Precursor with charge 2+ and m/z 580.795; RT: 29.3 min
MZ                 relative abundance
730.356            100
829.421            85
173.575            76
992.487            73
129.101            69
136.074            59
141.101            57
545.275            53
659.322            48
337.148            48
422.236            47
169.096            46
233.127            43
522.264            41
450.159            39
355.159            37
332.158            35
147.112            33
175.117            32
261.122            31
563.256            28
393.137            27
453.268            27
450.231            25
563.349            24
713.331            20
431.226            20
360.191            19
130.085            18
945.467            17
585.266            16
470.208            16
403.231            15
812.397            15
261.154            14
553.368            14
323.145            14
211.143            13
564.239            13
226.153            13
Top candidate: APYVAHNFNK (firm, 99%)
Mods: none | Monoisotopic mass: 1159.5774 Da | Explained intensity: 65% | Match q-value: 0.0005 | Measured neutral mass: 1159.575 Da
Fragment annotation:
m/z 129.10: y1-H2O+
m/z 130.09: y1-NH3+
m/z 136.07: immonium Y
m/z 141.10: a2+
m/z 147.11: y1+
m/z 169.10: b2+
m/z 233.13: internal PY-CO
m/z 261.12: internal PY
m/z 261.15: y2+
m/z 323.15: internal AHN
m/z 332.16: b3+
m/z 360.19: internal PYV
m/z 403.23: a4+
m/z 431.23: b4+
m/z 470.21: internal AHNF
m/z 522.26: y4+
m/z 545.28: y9++
m/z 659.32: y5+
m/z 713.33: y6-NH3+
m/z 730.36: y6+
m/z 812.40: y7-NH3+
m/z 829.42: y7+
m/z 992.49: y8+

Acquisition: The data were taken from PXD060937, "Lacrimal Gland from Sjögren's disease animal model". Species of origin: Mus musculus. Conditions of this sample: material: lacrimal gland; strain: BALB/c; health: healthy control; time: 38 weeks of age; extract: urea lysate, S-Trap tryptic digest. Cleavage enzyme: trypsin. The peptide ions were fragmented by HCD; the mass spectrometer was Orbitrap Fusion ETD.